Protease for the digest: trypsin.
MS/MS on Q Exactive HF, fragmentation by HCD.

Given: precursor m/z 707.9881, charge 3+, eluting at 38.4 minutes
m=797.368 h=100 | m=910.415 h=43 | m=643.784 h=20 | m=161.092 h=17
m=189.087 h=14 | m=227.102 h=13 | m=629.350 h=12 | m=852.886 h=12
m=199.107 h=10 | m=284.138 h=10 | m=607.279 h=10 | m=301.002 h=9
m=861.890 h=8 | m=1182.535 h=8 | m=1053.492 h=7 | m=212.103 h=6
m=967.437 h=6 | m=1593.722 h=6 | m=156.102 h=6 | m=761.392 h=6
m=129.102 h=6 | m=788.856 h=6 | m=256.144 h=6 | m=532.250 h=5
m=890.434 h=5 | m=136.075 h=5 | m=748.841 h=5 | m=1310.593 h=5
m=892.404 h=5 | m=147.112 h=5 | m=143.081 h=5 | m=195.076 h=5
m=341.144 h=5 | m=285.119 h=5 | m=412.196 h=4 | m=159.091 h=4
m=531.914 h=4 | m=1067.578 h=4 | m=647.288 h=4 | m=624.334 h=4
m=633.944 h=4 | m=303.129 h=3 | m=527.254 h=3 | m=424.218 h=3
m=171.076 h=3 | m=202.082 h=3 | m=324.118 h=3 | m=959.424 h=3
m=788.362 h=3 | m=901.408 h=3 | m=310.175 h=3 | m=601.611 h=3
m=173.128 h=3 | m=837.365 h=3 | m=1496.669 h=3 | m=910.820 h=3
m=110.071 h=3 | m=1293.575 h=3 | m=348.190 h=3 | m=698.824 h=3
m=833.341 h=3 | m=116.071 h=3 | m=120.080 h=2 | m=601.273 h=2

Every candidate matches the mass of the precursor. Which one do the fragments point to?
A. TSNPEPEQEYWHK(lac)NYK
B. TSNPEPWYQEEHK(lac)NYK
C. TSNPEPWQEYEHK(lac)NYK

C = TSNPEPWQEYEHK(lac)NYK. The b and y ion matches total 14 for A, 16 for B and 19 for C.

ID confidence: probable
Peaks accounted for: imm. H 110.071 | y1-H2O 129.102 | imm. Y 136.075 | y1 147.112 | imm. W 159.091 | a2 161.092 | b2-H2O 171.076 | b2 189.087 | int PE-CO 199.107 | int SN 202.082 | int NP 212.103 | int PE 227.102 | int PW-CO 256.144 | int PW 284.138 | b3-H2O 285.119 | b3 303.129 | y2 310.175 | int NPE 341.144 | int PWQ 412.196 | y3 424.218 | y7^2 527.254 | y13^3 607.279 | y4 624.334 | y9-NH3^2 647.288 | y10^2 748.841 | y5 761.392 | y11-H2O^2 788.362 | y11-NH3^2 788.856 | y11^2 797.368 | int PWQEYE 833.341 | y12-H2O^2 852.886 | y12^2 861.890 | y6 890.434 | y13-H2O^2 901.408 | y13^2 910.415 | y14^2 967.437 | y7 1053.492 | y8 1182.535 | y9-NH3 1293.575 | y9 1310.593 | y10 1496.669 | y11 1593.722